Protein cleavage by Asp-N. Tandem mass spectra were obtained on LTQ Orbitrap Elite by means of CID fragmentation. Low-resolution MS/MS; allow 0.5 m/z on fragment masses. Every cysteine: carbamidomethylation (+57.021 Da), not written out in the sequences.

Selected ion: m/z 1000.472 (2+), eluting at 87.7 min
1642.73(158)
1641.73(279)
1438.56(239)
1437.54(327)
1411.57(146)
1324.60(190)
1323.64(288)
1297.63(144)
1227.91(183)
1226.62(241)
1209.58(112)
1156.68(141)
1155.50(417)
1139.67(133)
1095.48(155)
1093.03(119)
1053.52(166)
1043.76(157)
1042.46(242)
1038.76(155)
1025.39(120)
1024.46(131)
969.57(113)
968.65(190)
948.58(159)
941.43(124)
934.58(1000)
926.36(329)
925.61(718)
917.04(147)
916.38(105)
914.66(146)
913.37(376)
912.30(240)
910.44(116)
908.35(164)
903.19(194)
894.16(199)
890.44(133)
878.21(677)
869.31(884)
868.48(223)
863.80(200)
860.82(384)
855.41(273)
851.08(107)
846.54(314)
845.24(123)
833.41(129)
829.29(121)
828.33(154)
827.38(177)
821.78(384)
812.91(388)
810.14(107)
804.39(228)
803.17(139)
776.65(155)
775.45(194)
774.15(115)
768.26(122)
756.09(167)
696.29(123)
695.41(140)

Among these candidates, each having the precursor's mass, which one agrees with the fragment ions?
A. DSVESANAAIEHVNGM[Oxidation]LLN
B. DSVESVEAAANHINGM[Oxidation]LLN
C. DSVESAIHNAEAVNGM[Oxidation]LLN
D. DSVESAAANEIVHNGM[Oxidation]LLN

Option A, DSVESANAAIEHVNGM[Oxidation]LLN. Matched fragment ions of the b and y series: 15 for A, 6 for B, 9 for C and 10 for D.

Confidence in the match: 99%
Fragment annotation: b8 at 774.15 | b16++ at 821.78 | b9-H2O at 827.38 | b9 at 845.24 | y8 at 913.37 | b18++ at 934.58 | b10-NH3 at 941.43 | y9-H2O at 1024.46 | y9 at 1042.46 | y10 at 1155.50 | y10 iso1 at 1156.68 | y11-NH3 at 1209.58 | y11 at 1226.62 | y12 at 1297.63 | b13 at 1323.64 | b13 iso1 at 1324.60 | y13 at 1411.57 | b14 at 1437.54 | b14 iso1 at 1438.56 | b16 at 1641.73 | b16 iso1 at 1642.73